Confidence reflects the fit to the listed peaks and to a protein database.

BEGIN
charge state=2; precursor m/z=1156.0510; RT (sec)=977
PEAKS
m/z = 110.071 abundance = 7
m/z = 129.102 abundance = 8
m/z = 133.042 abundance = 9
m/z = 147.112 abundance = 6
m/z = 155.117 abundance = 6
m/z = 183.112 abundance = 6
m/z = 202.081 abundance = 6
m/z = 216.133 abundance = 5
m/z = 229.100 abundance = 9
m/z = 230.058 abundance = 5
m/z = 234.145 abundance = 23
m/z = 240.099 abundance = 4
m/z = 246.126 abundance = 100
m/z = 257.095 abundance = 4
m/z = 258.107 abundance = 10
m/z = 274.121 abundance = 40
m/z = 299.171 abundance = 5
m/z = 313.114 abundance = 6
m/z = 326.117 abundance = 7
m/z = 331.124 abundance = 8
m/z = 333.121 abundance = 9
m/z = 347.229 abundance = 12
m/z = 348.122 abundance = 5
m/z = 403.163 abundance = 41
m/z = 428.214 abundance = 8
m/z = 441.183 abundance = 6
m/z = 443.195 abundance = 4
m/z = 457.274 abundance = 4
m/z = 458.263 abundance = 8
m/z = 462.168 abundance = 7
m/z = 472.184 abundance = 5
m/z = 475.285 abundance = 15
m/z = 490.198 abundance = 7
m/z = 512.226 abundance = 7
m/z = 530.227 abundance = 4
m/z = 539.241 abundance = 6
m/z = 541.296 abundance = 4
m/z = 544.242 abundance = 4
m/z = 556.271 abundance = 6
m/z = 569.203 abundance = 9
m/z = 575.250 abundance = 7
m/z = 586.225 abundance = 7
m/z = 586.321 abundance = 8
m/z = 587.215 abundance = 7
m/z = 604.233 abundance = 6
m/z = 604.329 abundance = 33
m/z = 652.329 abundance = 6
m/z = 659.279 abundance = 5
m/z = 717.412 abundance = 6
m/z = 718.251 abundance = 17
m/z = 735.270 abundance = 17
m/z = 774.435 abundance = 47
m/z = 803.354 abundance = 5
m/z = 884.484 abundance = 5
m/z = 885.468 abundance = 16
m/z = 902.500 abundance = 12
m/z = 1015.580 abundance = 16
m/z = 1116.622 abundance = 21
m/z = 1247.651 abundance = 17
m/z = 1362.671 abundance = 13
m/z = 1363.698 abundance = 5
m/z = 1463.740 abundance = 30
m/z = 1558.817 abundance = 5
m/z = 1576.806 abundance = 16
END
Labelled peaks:
  147.112 y1 +K
  234.145 y2 +S
  347.229 y3 +I
  475.285 y4 +Q
  604.329 y5 +E
  717.412 y6 +I
  774.435 y7 +G
  902.500 y8 +Q
  1015.580 y9 +L
  1116.622 y10 +T
  1247.651 y11 +M
  1362.671 y12 +D
  1463.740 y13 +T
  1576.806 y14 +L
  274.121 b2 +C(cam)I
  403.163 b3 +E
  490.198 b4 +S
  604.233 b5 +N
  735.270 b6 +M
  129.102 y1-H2O
  216.133 y2-H2O
  457.274 y4-H2O
  458.263 y4-NH3
  586.321 y5-H2O
  884.484 y8-H2O
  885.468 y8-NH3
  1558.817 y14-H2O
  472.184 b4-H2O
  586.225 b5-H2O
  587.215 b5-NH3
  718.251 b6-NH3
  133.042 a1
  246.126 a2
  202.081 int SN
  240.099 int EQ-H2O
  258.107 int EQ
  299.171 int LQG
  313.114 int ESN-H2O
  331.124 int ESN
  333.121 int SNM
  348.122 int TDM
  428.214 int QGIE
Best match: C(cam)IESNMLTDMTLQGIEQISK
Confidence in the match: high
Mods: carbamidomethylation on C1
Formula: C95H163N25O35S3
Mass error: -1.3 ppm
Share of listed intensity explained: 83%
Order not shown by the fragments: C1-I2

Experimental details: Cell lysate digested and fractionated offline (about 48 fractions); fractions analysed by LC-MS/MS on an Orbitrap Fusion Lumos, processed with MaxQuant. Cleaved with trypsin. These spectra were measured on Orbitrap Fusion Lumos.